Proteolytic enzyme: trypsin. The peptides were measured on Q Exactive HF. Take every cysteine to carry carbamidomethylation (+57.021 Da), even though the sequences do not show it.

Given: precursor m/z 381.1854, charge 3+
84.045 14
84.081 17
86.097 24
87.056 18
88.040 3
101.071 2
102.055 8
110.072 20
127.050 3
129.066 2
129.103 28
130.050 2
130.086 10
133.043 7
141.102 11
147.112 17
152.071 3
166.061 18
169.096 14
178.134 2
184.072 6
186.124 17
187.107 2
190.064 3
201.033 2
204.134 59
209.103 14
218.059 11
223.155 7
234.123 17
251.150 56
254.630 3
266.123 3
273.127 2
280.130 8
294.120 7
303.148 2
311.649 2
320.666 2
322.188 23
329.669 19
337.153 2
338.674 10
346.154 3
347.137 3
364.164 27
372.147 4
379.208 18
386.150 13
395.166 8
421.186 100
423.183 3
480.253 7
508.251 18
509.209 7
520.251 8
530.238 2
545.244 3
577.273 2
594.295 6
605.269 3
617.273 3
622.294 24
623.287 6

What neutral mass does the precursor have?
The calculation (m/z − 1.00728) × 3 returns 1140.534 Da.

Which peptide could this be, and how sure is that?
{"IHAGENVGCGK": "secure, 99%"}

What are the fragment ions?
y1 147.112; y2 204.134; y3 364.164; y4 421.186; y5 520.251; b2 251.150; b3 322.188; b4 379.208; b5 508.251; b5 2+ 254.630; b6 622.294; b6 2+ 311.649; y1-H2O 129.103; y1-NH3 130.086; y2-H2O 186.124; y2-NH3 187.107; y3-H2O 346.154; y3-NH3 347.137; y6-NH3 617.273; b6-NH3 605.269; a2 223.155; a5 480.253; a6 594.295; internal AG-CO 101.071; internal AG 129.066; internal GC-CO 190.064; internal HA 209.103; internal GC 218.059; internal HAG 266.123; internal HAGE 395.166; Imm-E-H2O 84.045; Imm-K-NH3 84.081; Imm-L/I 86.097; Imm-N 87.056; Imm-E 102.055; Imm-H 110.072; Imm-C(cam) 133.043

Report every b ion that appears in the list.
b2, b3, b4, b5 and b6.

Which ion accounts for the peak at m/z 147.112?
Peak m/z 147.112 -> y1: the last residue (K), charge 1+.